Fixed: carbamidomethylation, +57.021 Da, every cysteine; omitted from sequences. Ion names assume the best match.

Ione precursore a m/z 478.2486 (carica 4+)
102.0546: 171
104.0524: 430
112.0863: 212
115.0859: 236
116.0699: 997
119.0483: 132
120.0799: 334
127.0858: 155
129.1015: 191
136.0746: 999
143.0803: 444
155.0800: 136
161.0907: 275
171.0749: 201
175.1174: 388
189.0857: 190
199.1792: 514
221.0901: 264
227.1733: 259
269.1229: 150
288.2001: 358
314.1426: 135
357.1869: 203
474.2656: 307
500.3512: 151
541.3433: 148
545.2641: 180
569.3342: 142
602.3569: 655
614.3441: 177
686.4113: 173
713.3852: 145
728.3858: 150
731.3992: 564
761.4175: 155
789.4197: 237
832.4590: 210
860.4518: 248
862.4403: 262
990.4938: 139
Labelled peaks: 602.3569 is y5, 731.3992 is y6, 862.4403 is y7, 990.4938 is y9, 189.0857 is b2, 545.2641 is b5, 129.1015 is y1-18, 713.3852 is y6-18, 171.0749 is b2-18, 161.0907 is a2, 357.1869 is AER internal, 102.0546 is imm(E), 104.0524 is imm(M), 112.0863 is imm(R-17), 136.0746 is imm(Y)
Peptide call: STAERIVYGAMEGLREK - fairly confident, 90%
Modifications: none; Molecular formula: C81H136N24O27S; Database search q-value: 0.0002; Protein match: Small ribosomal subunit protein uS7 (rspG, Q9L0K4); Position in protein: 37-53; Measured neutral mass: 1908.965 Da; Residues whose order the peaks leave open: S1-T2, A3-R5, I6-Y8, G9-A10, G13-K17

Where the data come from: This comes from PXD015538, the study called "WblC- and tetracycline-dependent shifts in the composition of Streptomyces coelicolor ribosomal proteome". The material is from Streptomyces coelicolor A3(2). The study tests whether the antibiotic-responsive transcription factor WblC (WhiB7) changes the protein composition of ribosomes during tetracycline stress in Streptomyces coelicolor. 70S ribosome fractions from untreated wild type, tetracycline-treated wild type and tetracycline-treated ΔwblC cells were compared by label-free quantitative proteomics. Conditions of this sample: strain: A3(2); material: 70S ribosome fraction; genotype: wild type; treatment: untreated. The digest was prepared with trypsin. How were the spectra acquired? On Q Exactive, using HCD.